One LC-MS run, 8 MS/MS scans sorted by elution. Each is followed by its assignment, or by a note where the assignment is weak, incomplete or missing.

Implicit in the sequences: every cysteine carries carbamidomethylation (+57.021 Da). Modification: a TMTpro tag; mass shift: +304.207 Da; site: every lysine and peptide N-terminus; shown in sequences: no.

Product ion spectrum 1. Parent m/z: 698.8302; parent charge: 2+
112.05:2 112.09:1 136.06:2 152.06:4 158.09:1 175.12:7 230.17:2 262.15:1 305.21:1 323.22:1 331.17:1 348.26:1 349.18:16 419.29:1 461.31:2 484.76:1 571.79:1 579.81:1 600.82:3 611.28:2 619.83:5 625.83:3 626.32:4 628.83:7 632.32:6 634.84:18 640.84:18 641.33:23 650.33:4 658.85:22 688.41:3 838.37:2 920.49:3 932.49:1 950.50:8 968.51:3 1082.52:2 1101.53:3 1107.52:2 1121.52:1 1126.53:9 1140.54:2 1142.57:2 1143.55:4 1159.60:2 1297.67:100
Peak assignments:
  175.12 y1 +R
  262.15 y2 +S
  349.18 y3 +S
  611.28 y5 +FD
  461.31 b1 +R
  158.09 y1-NH3
  331.17 y3-H2O
  838.37 y8-H3PO4
  688.41 b4-H3PO4
  950.50 b6-H3PO4
  112.09 immonium R-NH3
  305.21 tag ion
Peptide call: RASS(+79.97)FDSSR (confidence 55%) / RAS(+79.97)SFDSSR (confidence 30%) / something unlisted (confidence 15%)
Positional isomers that this scan does not fully resolve.

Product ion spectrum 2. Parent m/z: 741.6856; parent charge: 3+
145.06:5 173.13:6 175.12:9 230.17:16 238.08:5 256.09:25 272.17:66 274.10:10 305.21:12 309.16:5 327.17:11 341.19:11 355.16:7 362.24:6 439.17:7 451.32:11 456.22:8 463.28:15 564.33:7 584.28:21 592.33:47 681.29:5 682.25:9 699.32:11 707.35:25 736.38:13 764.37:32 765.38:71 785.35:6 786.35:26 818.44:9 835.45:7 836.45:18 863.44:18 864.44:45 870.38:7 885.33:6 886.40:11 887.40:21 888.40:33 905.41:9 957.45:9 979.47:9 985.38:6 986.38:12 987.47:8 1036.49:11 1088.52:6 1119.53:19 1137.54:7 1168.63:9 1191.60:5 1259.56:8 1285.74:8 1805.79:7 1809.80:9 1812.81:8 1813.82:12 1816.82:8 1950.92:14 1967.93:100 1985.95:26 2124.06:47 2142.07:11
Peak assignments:
  451.32 y1 +K
  957.45 y5
  1813.82 y9-H2O
  1168.63 b5-H3PO4
  305.21 tag ion
Peptide call: SKS(+79.97)CDCCGEK (confidence 30%) / S(+79.97)KSCDCCGEK (confidence 25%) / something unlisted (confidence 45%)
Positional isomers that this scan does not fully resolve.

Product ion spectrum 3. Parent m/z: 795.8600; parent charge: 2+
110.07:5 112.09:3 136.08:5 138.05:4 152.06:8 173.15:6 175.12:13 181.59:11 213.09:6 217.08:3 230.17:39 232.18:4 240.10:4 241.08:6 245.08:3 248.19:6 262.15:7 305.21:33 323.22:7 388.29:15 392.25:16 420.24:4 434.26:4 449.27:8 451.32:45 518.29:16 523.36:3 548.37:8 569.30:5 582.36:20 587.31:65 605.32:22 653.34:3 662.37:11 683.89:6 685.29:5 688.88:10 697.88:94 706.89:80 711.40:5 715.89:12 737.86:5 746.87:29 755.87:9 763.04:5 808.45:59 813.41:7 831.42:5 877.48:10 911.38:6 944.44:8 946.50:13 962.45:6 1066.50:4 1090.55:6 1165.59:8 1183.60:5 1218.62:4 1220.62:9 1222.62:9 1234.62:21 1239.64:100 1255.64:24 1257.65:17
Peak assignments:
  451.32 y1 +K
  582.36 y2 +M
  711.40 y3 +E
  808.45 y4 +P
  392.25 b1 +S
  449.27 b2 +G
  877.48 y5-H3PO4
  518.29 b3-H3PO4
  685.29 b4-H3PO4
  911.38 b6-H3PO4
  746.87 prec-H3PO4(2+)
  305.21 tag ion
Peptide call: SGS(+79.97)S(+79.97)PEMK (confidence 99%)

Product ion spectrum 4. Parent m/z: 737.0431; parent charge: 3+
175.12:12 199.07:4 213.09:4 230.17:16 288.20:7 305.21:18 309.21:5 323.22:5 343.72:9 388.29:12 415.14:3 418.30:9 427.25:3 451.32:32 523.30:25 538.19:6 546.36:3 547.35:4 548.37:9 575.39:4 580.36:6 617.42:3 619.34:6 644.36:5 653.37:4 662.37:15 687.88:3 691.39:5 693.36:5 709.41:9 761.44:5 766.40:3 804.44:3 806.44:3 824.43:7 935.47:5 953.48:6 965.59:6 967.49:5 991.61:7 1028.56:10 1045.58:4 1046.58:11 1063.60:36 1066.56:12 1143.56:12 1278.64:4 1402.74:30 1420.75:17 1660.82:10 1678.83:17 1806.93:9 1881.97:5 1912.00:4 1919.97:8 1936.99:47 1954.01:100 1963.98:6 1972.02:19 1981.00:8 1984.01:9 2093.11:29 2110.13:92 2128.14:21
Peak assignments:
  451.32 y1 +K
  580.36 y2 +E
  709.41 y3 +E
  824.43 y4 +D
  953.48 y5 +E
  1066.56 y6 +I
  1278.64 y8 +PD
  617.42 b2 +RR
  309.21 b2(2+)
  1143.56 b6
  691.39 y3-H2O
  343.72 b3-H3PO4(2+)
  1045.58 b6-H3PO4
  523.30 b6-H3PO4(2+)
  644.36 b8-H3PO4(2+)
  1402.74 b9-H3PO4
  1660.82 b11-H3PO4
  305.21 tag ion
Peptide call: RRS(+79.97)FPDIEDEEK (confidence 99%)

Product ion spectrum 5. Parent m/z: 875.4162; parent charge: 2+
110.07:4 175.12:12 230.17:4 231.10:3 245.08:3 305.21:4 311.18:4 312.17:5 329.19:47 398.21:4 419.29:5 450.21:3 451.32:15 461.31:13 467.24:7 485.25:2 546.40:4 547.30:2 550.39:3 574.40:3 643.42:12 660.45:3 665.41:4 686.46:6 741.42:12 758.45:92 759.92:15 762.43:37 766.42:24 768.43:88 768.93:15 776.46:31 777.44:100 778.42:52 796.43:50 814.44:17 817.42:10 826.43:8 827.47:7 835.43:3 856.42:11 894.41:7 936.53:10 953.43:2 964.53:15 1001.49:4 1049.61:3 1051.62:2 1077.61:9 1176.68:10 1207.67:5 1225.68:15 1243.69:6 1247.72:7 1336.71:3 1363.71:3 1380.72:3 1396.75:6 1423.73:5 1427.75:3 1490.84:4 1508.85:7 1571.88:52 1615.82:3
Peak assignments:
  175.12 y1 +R
  329.19 y3 +PG
  894.41 y8
  461.31 b1 +R
  574.40 b2 +I
  856.42 b4 +S(+79.97)D
  311.18 y3-H2O
  312.17 y3-NH3
  398.21 y4-H3PO4
  485.25 y5-H3PO4
  796.43 y8-H3PO4
  643.42 b3-H3PO4
  758.45 b4-H3PO4
  546.40 a2
  826.43 prec-H3PO4(2+)
  305.21 tag ion
Peptide call: RIS(+79.97)DPLTSS(+79.97)PGR (confidence 95%)

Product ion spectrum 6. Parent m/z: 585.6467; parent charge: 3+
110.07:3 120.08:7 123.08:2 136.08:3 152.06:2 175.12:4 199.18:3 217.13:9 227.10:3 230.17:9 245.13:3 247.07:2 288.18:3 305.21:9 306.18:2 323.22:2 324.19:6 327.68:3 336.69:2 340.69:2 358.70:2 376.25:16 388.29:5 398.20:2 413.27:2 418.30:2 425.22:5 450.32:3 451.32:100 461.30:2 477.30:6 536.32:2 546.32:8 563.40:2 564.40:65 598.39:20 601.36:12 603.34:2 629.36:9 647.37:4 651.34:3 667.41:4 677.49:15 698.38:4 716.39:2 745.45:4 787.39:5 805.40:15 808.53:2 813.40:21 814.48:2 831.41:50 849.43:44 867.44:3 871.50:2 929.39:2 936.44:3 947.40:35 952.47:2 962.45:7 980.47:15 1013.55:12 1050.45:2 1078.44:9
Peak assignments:
  451.32 y1 +K
  564.40 y2 +L
  677.49 y3 +L
  808.53 y4 +M
  376.25 b1 +A
  477.30 b2 +T
  947.40 b6
  1078.44 b7 +M
  546.32 b3-H3PO4
  647.37 b4-H3PO4
  849.43 b6-H3PO4
  929.39 b6-H2O
  980.47 b7-H3PO4
  1050.45 a7
  247.07 int(DM)
  305.21 tag ion
Peptide call: ATS(+79.97)TSDMLLK (confidence 80%) / ATST(+79.97)SDMLLK (confidence 15%)
Positional isomers that this scan does not fully resolve.

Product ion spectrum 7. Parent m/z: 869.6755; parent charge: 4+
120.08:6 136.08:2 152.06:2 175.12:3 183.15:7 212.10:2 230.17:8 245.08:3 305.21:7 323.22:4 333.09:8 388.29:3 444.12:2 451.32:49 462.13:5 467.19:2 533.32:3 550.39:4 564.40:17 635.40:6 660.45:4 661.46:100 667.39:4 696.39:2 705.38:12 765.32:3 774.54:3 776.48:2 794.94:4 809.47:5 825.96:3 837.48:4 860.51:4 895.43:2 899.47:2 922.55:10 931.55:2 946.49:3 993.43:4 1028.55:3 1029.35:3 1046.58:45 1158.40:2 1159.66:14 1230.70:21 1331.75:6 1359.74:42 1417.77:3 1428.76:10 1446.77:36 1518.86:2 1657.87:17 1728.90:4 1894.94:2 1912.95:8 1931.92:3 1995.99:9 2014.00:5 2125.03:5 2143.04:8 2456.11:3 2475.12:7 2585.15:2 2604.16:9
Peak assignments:
  451.32 y1 +K
  564.40 y2 +L
  661.46 y3 +P
  774.54 y4 +I
  705.38 b3 +RED
  931.55 b5 +LL
  1046.58 b6 +D
  1159.66 b7 +L
  1230.70 b8 +A
  1359.74 b9 +E
  1446.77 b10 +S
  1657.87 b12 +PN
  1728.90 b13 +A
  1931.92 y15-H3PO4
  1428.76 b10-H2O
  899.47 b14-H3PO4(2+)
  1912.95 b15-H3PO4
  2014.00 b16-H3PO4
  2143.04 b17-H3PO4
  2475.12 b20-H3PO4
  2604.16 b21-H3PO4
  1331.75 a9
  212.10 int(PN)
  245.08 int(ED)
  333.09 int(CGD)
  462.13 int(ECGD)
  305.21 tag ion
Peptide call: REDLLDLAESPNAS(+79.97)DTECGDEIPLK (confidence 95%)

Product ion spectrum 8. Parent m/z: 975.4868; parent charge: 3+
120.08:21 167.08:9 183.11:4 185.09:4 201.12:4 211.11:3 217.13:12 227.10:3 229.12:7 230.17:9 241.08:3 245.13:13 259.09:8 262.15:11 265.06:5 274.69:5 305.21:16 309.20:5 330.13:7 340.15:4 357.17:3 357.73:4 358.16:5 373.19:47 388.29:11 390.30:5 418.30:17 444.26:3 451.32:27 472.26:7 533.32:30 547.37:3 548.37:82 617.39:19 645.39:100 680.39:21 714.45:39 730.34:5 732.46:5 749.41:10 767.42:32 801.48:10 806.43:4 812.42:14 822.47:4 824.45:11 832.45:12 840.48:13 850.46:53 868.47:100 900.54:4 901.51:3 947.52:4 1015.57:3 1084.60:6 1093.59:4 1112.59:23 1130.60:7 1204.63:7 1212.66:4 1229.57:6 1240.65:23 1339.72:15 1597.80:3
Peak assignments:
  451.32 y1 +K
  548.37 y2 +P
  274.69 y2(2+)
  812.42 y4 +PS(+79.97)
  418.30 b1 +I
  533.32 b2 +D
  680.39 b3 +F
  767.42 b4 +S
  868.47 b5 +T
  1112.59 b7 +PF
  1240.65 b8 +Q
  1339.72 b9 +V
  1597.80 b11 +EE
  617.39 y3-H3PO4
  309.20 y3-H3PO4(2+)
  714.45 y4-H3PO4
  357.73 y4-H3PO4(2+)
  801.48 y5-H3PO4
  900.54 y6-H3PO4
  1015.57 y7-H3PO4
  1130.60 y8-H3PO4
  749.41 b4-H2O
  850.46 b5-H2O
  947.52 b6-H2O
  390.30 a1
  840.48 a5
  1084.60 a7
  1212.66 a8
  167.08 int(SP-H2O)
  185.09 int(SP)
  201.12 int(VE-CO)
  211.11 int(VE-H2O)
  217.13 int(PF-CO)
  229.12 int(VE)
  241.08 int(EE-H2O)
  245.13 int(PF)
  259.09 int(EE)
  265.06 int(PS(+79.97))
  330.13 int(VDD)
  340.15 int(VEE-H2O)
  357.17 int(QVE)
  358.16 int(VEE)
  373.19 int(PFQ)
  472.26 int(PFQV)
  730.34 int(PFQVEE)
  120.08 immonium F
  305.21 tag ion
Peptide call: IDFSTPFQVEEVDDVSPS(+79.97)PK (confidence 99%)

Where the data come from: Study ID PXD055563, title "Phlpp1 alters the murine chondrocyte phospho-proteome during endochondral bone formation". This sample is of Mus musculus origin. enzyme=trypsin. Data were collected on Orbitrap Fusion Lumos.